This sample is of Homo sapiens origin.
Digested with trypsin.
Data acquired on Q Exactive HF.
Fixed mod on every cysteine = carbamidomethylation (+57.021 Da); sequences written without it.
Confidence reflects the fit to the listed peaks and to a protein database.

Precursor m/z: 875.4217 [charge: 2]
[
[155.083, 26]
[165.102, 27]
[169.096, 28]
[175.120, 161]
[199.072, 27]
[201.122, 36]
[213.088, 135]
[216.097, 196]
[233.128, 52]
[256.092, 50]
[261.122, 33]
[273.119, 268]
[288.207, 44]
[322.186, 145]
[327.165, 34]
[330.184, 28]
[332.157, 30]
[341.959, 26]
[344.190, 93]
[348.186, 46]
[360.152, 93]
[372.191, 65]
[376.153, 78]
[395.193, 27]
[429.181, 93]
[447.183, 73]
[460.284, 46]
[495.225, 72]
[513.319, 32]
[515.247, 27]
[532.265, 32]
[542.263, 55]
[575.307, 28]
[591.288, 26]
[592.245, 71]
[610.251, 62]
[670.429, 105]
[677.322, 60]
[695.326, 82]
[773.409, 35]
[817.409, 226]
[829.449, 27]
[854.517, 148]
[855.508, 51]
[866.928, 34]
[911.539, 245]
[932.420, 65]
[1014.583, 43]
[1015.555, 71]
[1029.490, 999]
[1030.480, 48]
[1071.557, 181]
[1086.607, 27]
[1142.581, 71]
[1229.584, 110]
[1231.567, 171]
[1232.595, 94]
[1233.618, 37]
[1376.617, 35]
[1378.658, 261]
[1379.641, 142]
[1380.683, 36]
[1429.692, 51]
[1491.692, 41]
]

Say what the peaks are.
175.12  y1
288.21  y2
460.28  y4
670.43  y6
854.52  y8
911.54  y9
1071.56  y10
1378.66  y12
216.10  b2
273.12  b3
372.19  b4
199.07  b2-NH3
256.09  b3-NH3
866.93  precursor-NH3^2+

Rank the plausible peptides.
SQGVFCCGPSPLTAIR - 99%

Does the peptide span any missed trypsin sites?
No missed cleavages.

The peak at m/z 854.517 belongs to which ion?
That's y8 at m/z 854.517, in other words the last 8 residues (PSPLTAIR), charge 1+.